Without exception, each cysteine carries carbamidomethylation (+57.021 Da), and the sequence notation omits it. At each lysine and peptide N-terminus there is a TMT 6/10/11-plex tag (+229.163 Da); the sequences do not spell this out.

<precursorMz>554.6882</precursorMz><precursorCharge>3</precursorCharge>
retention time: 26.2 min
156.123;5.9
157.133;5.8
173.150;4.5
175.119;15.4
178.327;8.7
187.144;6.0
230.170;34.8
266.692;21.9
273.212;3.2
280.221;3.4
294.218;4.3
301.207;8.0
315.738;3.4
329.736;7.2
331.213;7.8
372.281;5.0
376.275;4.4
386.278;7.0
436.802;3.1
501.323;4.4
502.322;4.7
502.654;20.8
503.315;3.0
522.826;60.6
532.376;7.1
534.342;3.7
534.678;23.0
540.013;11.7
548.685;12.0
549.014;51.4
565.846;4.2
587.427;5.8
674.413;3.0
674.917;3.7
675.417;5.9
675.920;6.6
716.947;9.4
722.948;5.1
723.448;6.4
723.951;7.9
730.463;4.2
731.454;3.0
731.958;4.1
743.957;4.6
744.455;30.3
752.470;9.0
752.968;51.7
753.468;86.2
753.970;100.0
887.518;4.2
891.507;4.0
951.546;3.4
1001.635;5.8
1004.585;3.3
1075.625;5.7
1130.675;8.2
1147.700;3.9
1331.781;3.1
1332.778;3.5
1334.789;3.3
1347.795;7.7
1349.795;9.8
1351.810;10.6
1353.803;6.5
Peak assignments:
y1: 175.119
y2: 532.376
y2++: 266.692
y3++: 331.213
y5: 891.507
y6: 1004.585
y7: 1075.625
b1: 587.427
b1++: 294.218
b2++: 329.736
b3++: 386.278
b4++: 436.802
b5: 1001.635
b5++: 501.323
b6: 1130.675
b6++: 565.846
precursor-H2O+++: 548.685
precursor-NH3+++: 549.014
cleaved tag: 230.170
Leading candidate: KALTEEKR
Est. probability: 0.99
Alternatives: n/a
PTMs: only the fixed ones | Formula: C65[13C]12H135N16[15N]3O20 | Theoretical neutral mass: 1661.0444 Da | Mass error: -1.0 ppm | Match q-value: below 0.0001 | Species: Homo sapiens | Neutral mass: 1661.043 Da | Order not shown by the fragments: none

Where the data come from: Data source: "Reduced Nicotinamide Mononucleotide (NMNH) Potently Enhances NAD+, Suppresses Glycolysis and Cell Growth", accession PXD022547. The sample analysed here came from Homo sapiens. The protein sample was treated with trypsin for digestion. Fragmentation was carried out by HCD, with Orbitrap Fusion Lumos as the instrument.